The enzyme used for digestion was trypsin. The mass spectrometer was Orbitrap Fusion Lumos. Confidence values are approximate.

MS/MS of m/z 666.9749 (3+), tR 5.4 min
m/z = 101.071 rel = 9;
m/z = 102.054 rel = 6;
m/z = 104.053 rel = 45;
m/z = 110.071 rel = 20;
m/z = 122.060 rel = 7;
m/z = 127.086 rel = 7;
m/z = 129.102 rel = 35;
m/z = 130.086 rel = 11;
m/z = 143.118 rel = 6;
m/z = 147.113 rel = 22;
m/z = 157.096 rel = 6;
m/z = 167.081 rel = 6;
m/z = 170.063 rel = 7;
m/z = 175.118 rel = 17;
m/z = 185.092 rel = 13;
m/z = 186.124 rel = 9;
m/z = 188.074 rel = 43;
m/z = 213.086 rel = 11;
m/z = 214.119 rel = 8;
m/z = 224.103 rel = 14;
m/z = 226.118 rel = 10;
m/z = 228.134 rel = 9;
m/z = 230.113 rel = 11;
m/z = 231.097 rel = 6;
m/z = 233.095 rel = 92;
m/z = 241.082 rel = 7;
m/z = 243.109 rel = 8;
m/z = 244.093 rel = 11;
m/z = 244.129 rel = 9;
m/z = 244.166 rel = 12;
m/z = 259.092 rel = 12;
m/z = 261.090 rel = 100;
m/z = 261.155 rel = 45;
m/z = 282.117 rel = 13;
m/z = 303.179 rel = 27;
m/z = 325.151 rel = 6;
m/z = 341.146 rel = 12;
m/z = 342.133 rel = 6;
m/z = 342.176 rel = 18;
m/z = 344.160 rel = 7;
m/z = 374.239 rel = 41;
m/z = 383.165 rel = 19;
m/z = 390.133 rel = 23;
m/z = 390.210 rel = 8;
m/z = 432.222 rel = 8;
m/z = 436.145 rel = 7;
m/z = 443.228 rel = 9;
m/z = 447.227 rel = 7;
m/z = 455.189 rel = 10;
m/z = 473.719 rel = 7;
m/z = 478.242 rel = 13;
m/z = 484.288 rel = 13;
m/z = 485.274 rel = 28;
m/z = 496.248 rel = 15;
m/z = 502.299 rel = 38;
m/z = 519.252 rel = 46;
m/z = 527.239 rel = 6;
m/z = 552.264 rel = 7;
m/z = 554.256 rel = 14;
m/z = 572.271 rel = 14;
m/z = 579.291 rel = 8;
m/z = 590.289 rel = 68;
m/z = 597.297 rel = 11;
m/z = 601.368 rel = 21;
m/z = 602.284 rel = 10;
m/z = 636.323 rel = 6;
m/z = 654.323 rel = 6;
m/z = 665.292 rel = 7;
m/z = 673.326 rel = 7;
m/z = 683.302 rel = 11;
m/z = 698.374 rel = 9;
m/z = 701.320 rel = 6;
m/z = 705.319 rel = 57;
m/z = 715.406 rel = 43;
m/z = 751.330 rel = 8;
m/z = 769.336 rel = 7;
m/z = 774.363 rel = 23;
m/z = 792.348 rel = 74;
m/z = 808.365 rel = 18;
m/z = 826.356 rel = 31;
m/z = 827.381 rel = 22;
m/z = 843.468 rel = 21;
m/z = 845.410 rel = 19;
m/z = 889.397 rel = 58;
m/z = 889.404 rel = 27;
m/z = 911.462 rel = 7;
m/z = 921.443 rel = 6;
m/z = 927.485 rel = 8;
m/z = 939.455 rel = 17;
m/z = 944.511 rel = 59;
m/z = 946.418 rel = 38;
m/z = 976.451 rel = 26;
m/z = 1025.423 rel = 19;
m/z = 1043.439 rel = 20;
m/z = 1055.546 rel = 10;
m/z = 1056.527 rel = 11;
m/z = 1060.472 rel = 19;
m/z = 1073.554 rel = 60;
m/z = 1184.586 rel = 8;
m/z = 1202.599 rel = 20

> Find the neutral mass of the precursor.
Computed: 1997.903 Da. Method: (m/z − 1.00728) × 3.

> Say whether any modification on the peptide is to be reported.
No, nothing to report.

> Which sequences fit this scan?
SGHTLTGDGLNGPSDASEQR
Estimated probability: 99%

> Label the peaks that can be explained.
101.071 is immonium Q; 102.054 is immonium E; 110.071 is immonium H; 175.118 is y1; 282.117 is b3; 303.179 is y2; 342.176 is internal GLNG; 344.160 is y6-H2O^2; 383.165 is b4; 432.222 is y3; 473.719 is y9^2; 478.242 is b5-H2O; 496.248 is b5; 519.252 is y4; 572.271 is y5-H2O; 579.291 is b6-H2O; 590.289 is y5; 597.297 is b6; 654.323 is b7; 705.319 is y6; 751.330 is b8-H2O; 769.336 is b8; 792.348 is y7; 808.365 is b9-H2O; 826.356 is b9; 889.404 is y8; 911.462 is a10; 921.443 is b10-H2O; 939.455 is b10; 946.418 is y9; 1043.439 is y10-NH3; 1060.472 is y10